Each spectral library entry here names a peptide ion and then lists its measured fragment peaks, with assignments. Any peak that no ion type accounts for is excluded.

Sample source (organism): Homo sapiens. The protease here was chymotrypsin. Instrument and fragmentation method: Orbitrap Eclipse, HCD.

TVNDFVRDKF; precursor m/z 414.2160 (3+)
(120.081 45%) [Imm-F]
(166.086 15%) [y1]
(173.128 100%) [a2]
(201.123 8%) [b2]
(294.182 4%) [y2]
(377.146 6%) [internal NDF]
(400.230 11%) [internal RDK]
(406.225 8%) [y6²⁺]
(463.739 3%) [y7²⁺]
(499.298 14%) [internal VRDK]
(518.270 4%) [internal DFVR]
(520.763 4%) [y8²⁺]
(548.286 4%) [y4-NH3]
(565.310 15%) [y4]
(646.366 10%) [y5-H2O]
(664.377 25%) [y5]
(794.422 4%) [y6-NH3]
(811.444 27%) [y6]
(909.435 3%) [y7-NH3]
(926.468 19%) [y7]
(1023.486 3%) [y8-NH3]
(1040.508 5%) [y8]
Assignment confidence: 99%

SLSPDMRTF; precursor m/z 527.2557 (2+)
(120.081 15%) [Imm-F]
(157.097 7%) [internal SP-CO]
(166.086 7%) [y1]
(173.129 100%) [a2]
(183.113 3%) [b2-H2O]
(185.092 8%) [internal SP]
(201.123 58%) [b2]
(213.087 5%) [internal PD]
(267.134 2%) [y2]
(282.109 3%) [internal SPD-H2O]
(288.155 12%) [b3]
(300.120 4%) [internal SPD]
(383.682 62%) [y6²⁺]
(418.194 5%) [y7-H2O²⁺]
(423.235 5%) [y3]
(427.198 12%) [y7²⁺]
(554.276 79%) [y4]
(601.275 2%) [internal PDMRT]
(669.303 47%) [y5]
(766.355 78%) [y6]
(836.365 4%) [y7-NH3]
(853.386 76%) [y7]
Assignment confidence: 99%

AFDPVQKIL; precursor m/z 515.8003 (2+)
(120.081 46%) [Imm-F]
(132.102 25%) [y1]
(169.133 10%) [internal PV-CO]
(185.092 10%) [internal DP-CO]
(191.118 100%) [a2]
(197.128 7%) [internal PV]
(213.087 5%) [internal DP]
(219.112 41%) [b2]
(228.134 5%) [internal VQ]
(245.186 5%) [y2]
(257.161 17%) [internal QK]
(263.103 25%) [internal FD]
(312.156 8%) [internal DPV]
(325.187 27%) [internal PVQ]
(334.140 24%) [b3]
(349.234 31%) [y6²⁺]
(356.229 4%) [internal VQK]
(370.246 7%) [internal QKI]
(373.281 13%) [y3]
(406.747 4%) [y7²⁺]
(431.193 4%) [b4]
(440.214 16%) [internal DPVQ]
(453.282 33%) [internal PVQK]
(469.314 5%) [internal VQKI]
(483.329 5%) [y4-H2O]
(484.315 7%) [y4-NH3]
(501.340 14%) [y4]
(530.262 5%) [b5]
(566.366 33%) [internal PVQKI]
(600.409 8%) [y5]
(658.320 12%) [b6]
(697.460 47%) [y6]
(786.410 7%) [b7]
(899.493 9%) [b8]
Assignment confidence: 99%

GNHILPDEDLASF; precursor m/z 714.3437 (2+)
(120.081 56%) [Imm-F]
(166.086 61%) [y1]
(253.118 72%) [y2]
(309.130 36%) [b3]
(324.156 15%) [y3]
(422.216 54%) [b4]
(457.156 25%) [internal PDED]
(496.231 28%) [b9²⁺]
(535.299 81%) [b5]
(876.427 15%) [b8]
(991.450 100%) [b9]
(1104.537 26%) [b10]
(1175.569 27%) [b11]
Assignment confidence: 99%